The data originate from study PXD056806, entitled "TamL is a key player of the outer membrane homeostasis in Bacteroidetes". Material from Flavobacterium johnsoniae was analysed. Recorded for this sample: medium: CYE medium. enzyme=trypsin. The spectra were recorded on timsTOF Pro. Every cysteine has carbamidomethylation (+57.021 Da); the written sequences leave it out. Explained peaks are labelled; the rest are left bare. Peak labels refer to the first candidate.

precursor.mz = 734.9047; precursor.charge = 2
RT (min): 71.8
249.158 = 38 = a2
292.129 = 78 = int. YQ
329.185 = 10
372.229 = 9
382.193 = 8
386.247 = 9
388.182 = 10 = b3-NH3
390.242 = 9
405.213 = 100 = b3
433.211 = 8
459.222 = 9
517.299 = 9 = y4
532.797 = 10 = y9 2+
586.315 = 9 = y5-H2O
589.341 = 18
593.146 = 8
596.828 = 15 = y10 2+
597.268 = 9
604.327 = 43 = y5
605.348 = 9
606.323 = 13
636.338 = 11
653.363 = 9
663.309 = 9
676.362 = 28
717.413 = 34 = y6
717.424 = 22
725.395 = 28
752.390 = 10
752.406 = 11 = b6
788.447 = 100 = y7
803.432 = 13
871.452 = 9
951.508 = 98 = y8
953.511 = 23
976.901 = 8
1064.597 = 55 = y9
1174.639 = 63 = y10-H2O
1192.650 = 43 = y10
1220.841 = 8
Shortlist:
- LYQLYALSQIEK, 0.99
Elemental formula: C69H109N15O20; Explained intensity: 71%; Neutral mass: 1467.795 Da; Order not fixed by the main ion series: L1-Y2, Q9-K12